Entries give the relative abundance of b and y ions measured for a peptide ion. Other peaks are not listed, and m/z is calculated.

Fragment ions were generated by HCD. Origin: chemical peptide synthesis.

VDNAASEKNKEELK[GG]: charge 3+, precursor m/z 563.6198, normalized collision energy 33
(215.103, 46) b2 / (261.156, 64) y1 / (329.146, 18) b3 / (374.240, 21) y2 / (400.183, 8) b4 /
(471.220, 2) b5 / (503.282, 3) y3 / (593.789, 5) b11(2+) / (609.820, 15) y9(2+) / (632.325, 4) y4 /
(645.338, 30) y10(2+) / (658.310, 2) b12(2+) / (680.857, 43) y11(2+) / (714.852, 5) b13(2+) / (737.878, 60) y12(2+) /
(760.420, 8) y5 / (795.392, 100) y13(2+) / (874.463, 11) y6 / (1002.558, 11) y7 / (1131.600, 3) y8 /
(1218.632, 13) y9 / (1289.670, 7) y10

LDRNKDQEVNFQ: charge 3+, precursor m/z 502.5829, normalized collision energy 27
(147.076, 70) y1 / (229.118, 3) b2 / (294.145, 22) y2 / (371.696, 2) b6(2+) / (385.219, 2) b3 /
(435.725, 4) b7(2+) / (499.262, 3) b4 / (500.246, 38) b8(2+) / (549.781, 38) b9(2+) / (606.802, 100) b10(2+) /
(627.357, 3) b5 / (680.336, 52) b11(2+) / (742.384, 5) b6 / (870.443, 3) b7 / (999.485, 4) b8 /
(1098.554, 3) b9

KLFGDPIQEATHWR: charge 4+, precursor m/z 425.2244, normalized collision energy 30
(175.119, 27) y1 / (242.186, 6) b2 / (249.632, 23) y3(2+) / (300.156, 16) y4(2+) / (329.682, 5) b6(2+) /
(335.675, 14) y5(2+) / (361.198, 66) y2 / (379.865, 12) y9(3+) / (389.255, 8) b3 / (400.196, 9) y6(2+) /
(446.276, 17) b4 / (464.225, 16) y7(2+) / (498.257, 45) y3 / (520.767, 12) y8(2+) / (561.303, 100) b5 /
(569.294, 9) y9(2+) / (599.305, 33) y4 / (658.356, 36) b6 / (670.342, 50) y5 / (771.440, 6) b7 /
(799.385, 23) y6 / (927.443, 8) y7

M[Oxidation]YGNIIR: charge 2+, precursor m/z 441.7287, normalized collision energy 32
(175.119, 35) y1 / (288.203, 23) y2 / (311.106, 5) b2 / (368.127, 2) b3 / (401.287, 13) y3 /
(482.170, 1) b4 / (515.330, 23) y4 / (572.352, 100) y5 / (595.254, 1) b5 / (735.415, 31) y6

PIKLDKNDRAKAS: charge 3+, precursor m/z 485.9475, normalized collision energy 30
(106.050, 8) y1 / (177.087, 6) y2 / (211.144, 12) b2 / (339.239, 3) b3 / (348.226, 2) b6(2+) /
(376.219, 1) y4 / (381.199, 1) y7(2+) / (445.246, 11) y8(2+) / (452.323, 2) b4 / (502.760, 7) y9(2+) /
(532.320, 4) y5 / (559.302, 23) y10(2+) / (567.350, 4) b5 / (623.349, 100) y11(2+) / (640.378, 10) b11(2+) /
(647.347, 2) y6 / (675.896, 5) b12(2+) / (679.891, 29) y12(2+) / (761.390, 4) y7 / (889.485, 4) y8 /
(1004.512, 3) y9 / (1117.596, 4) y10

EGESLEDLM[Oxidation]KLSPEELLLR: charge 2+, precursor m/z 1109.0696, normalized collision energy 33
(175.119, 45) y1 / (187.071, 4) b2 / (288.203, 11) y2 / (316.114, 8) b3 / (401.287, 8) y3 /
(403.146, 6) b4 / (514.371, 17) y4 / (516.230, 11) b5 / (599.364, 1) y10(2+) / (643.414, 12) y5 /
(645.273, 9) b6 / (672.881, 1) y11(2+) / (729.423, 3) y12(2+) / (760.300, 15) b7 / (772.456, 1) y6 /
(786.937, 35) y13(2+) / (851.458, 16) y14(2+) / (869.509, 67) y7 / (873.384, 9) b8 / (908.000, 4) y15(2+) /
(951.516, 7) y16(2+) / (956.541, 100) y8 / (1020.419, 2) b9 / (1044.548, 1) y18(2+) / (1069.625, 60) y9 /
(1148.514, 3) b10 / (1197.720, 35) y10 / (1261.598, 6) b11 / (1344.755, 10) y11 / (1348.630, 3) b12 /
(1457.840, 5) y12 / (1572.867, 5) y13 / (1701.909, 1) y14

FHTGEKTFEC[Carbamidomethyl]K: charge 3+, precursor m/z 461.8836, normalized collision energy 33
(147.113, 14) y1 / (285.135, 100) b2 / (292.131, 5) y4(2+) / (307.143, 66) y2 / (342.655, 4) y5(2+) /
(386.182, 10) b3 / (401.198, 6) b7(2+) / (406.702, 5) y6(2+) / (436.186, 23) y3 / (443.204, 4) b4 /
(471.223, 2) y7(2+) / (474.732, 1) b8(2+) / (499.734, 12) y8(2+) / (550.258, 39) y9(2+) / (572.246, 12) b5 /
(583.254, 53) y4 / (618.788, 9) y10(2+) / (684.302, 40) y5 / (700.341, 5) b6 / (812.397, 7) y6 /
(941.440, 2) y7 / (998.461, 4) y8 / (1099.509, 2) y9

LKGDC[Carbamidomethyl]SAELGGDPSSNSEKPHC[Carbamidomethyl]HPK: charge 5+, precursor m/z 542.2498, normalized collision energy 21
(242.186, 2) b2 / (244.166, 1) y2 / (331.152, 2) b6(2+) / (366.671, 7) b7(2+) / (431.192, 15) b8(2+) /
(440.875, 1) y11(3+) / (487.734, 10) b9(2+) / (502.237, 37) y13(3+) / (516.245, 2) b10(2+) / (516.756, 2) y8(2+) /
(540.579, 7) y14(3+) / (541.255, 3) y4 / (559.586, 14) y15(3+) / (574.265, 3) b5 / (578.594, 100) y16(3+) /
(602.269, 2) b12(2+) / (616.288, 49) y17(3+) / (617.293, 14) y10(2+) / (659.302, 9) y18(3+) / (660.809, 6) y11(2+) /
(661.297, 10) b6 / (682.981, 2) y19(3+) / (704.325, 3) y12(2+) / (732.334, 10) b7 / (752.852, 19) y13(2+) /
(838.876, 2) y15(2+) / (861.377, 24) b8 / (867.387, 9) y16(2+)

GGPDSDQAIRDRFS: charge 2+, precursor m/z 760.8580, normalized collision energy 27
(253.118, 2) y2 / (327.130, 3) b4 / (409.219, 24) y3 / (414.162, 2) b5 / (496.767, 100) y8(2+) /
(524.246, 4) y4 / (529.189, 3) b6 / (554.281, 4) y9(2+) / (597.797, 98) y10(2+) / (634.803, 25) b12(2+) /
(703.837, 4) y12(2+) / (708.337, 14) b13(2+) / (732.347, 3) y13(2+) / (841.369, 3) b9 / (992.527, 1) y8 /
(997.470, 3) b10 / (1112.497, 17) b11